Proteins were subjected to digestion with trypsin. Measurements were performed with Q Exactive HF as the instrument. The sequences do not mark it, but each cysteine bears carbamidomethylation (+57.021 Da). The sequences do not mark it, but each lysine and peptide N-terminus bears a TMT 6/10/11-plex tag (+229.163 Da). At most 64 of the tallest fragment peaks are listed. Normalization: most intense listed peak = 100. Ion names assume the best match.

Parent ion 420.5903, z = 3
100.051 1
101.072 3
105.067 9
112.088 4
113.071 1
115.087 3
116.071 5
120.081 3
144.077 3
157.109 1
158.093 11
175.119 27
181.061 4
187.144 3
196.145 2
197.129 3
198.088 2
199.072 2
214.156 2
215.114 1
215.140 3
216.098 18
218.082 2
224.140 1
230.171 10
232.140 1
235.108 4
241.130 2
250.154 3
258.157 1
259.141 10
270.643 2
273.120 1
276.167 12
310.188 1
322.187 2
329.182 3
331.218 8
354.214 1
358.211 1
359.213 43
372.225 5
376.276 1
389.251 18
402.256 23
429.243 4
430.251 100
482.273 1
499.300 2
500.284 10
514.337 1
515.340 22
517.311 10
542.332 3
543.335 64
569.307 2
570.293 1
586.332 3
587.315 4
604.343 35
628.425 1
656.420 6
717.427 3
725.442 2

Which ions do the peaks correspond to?
175.119 y1 +R
276.167 y2 +T
389.251 y3 +L
517.311 y4 +Q
604.343 y5 +S
717.427 y6 +I
359.213 b1 +E
430.251 b2 +A
543.335 b3 +L
656.420 b4 +I
157.109 y1-18
158.093 y1-17
258.157 y2-18
259.141 y2-17
372.225 y3-17
499.300 y4-18
500.284 y4-17
250.154 y4-18^2
586.332 y5-18
587.315 y5-17
725.442 b5-18
331.218 a1
402.256 a2
515.340 a3
628.425 a4
187.144 int(LT-28)
197.129 int(LT-18)
198.088 int(SQ-18)
215.140 int(LT)
216.098 int(SQ)
329.182 int(ISQ)
101.072 immonium Q
112.088 immonium R-17
230.171 tag ion

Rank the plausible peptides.
EALISQLTR [high]

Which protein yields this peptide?
Myosin-6 (Myh6, Q02566), residues 1297 to 1305 (other genes whose proteins hold it: 1).

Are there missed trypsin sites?
It has none.

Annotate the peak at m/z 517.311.
m/z 517.311, ion y4, the last 4 residues (QLTR), charge 1+.

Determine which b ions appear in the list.
b1, b2, b3 and b4.